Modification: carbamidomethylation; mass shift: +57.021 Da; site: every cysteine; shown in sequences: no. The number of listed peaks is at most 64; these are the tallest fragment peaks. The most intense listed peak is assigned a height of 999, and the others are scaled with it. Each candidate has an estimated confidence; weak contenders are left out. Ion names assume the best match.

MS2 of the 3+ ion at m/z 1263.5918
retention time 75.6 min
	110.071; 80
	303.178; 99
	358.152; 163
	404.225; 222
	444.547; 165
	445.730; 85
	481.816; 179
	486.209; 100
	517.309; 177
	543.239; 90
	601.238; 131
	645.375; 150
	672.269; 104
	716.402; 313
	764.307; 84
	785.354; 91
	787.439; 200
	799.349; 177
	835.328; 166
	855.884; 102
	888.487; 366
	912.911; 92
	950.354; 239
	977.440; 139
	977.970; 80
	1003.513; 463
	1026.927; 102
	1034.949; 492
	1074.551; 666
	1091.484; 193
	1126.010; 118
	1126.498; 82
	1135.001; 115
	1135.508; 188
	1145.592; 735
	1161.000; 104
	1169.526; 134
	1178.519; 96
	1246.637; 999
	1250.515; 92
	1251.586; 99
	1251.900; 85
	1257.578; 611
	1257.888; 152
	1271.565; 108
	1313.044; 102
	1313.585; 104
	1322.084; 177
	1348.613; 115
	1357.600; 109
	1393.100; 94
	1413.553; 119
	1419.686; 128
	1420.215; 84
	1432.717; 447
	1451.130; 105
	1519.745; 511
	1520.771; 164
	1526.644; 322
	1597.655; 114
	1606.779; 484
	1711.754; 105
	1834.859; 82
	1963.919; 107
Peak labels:
- y2, 303.178
- y3, 404.225
- y4, 517.309
- y5, 645.375
- y6, 716.402
- y7, 787.439
- y8, 888.487
- y9, 1003.513
- y10, 1074.551
- y11, 1145.592
- y12, 1246.637
- y13, 1432.717
- y14, 1519.745
- y15, 1606.779
- y17, 1834.859
- y18, 1963.919
- y26^2, 1419.686
- b3, 358.152
- b4, 486.209
- b5, 601.238
- b6, 672.269
- b7, 835.328
- b8, 950.354
- b11, 1250.515
- b12, 1413.553
- b13, 1526.644
- b14^2, 799.349
- b15^2, 855.884
- b16^2, 912.911
- b17^2, 977.440
- b18^2, 1034.949
- b19^2, 1091.484
- b20^2, 1135.001
- b21^2, 1178.519
- b22^2, 1271.565
- b23^2, 1322.084
- b24^2, 1357.600
- b25^2, 1393.100
- b20-H2O^2, 1126.010
- b20-NH3^2, 1126.498
- b21-H2O^2, 1169.526
- b23-NH3^2, 1313.585
- b24-H2O^2, 1348.613
- p-NH3^3, 1257.578
- Imm-H, 110.071
- b20^2 iso1, 1135.508
Proposed peptide: GYHQDAYDGKDYIALNEDLSSWTAADTAAQITQR selected as M+1
Confidence: 90%
Molecular formula: C164H243N45O59; Calculated monoisotopic mass: 3786.7398 Da; Neutral mass: 3787.754 Da (M+1 peak)

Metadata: The biological source of the sample is Homo sapiens. Fragmented by HCD.